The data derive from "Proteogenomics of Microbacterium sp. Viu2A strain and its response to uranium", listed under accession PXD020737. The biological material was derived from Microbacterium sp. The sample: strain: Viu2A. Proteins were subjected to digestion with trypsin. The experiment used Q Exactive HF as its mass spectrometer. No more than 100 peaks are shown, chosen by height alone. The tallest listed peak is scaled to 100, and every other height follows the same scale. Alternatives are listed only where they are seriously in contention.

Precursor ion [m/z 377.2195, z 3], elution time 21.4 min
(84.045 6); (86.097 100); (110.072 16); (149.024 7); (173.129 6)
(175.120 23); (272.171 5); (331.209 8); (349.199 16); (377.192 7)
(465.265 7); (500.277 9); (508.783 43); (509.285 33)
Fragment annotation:
175.120: y1 +R
331.209: y3 +GV
465.265: y8 2+
508.783: y9 2+ +S
500.277: y9-NH3 2+
173.129: a2
86.097: imm(L/I)
509.285: y9 2+ isotope
Proposed peptide: ISNRITNGVR
Est. probability: 0.90
Next best: none close
Modifications: none; Formula: C46H84N18O15; Calculated monoisotopic mass: 1128.6364 Da; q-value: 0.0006; Protein: Glutamine-hydrolyzing GMP synthase (guaA, A0ACD4B9A3); Observed mass: 1128.637 Da; Order taken from the database: N3-N7, G8-V9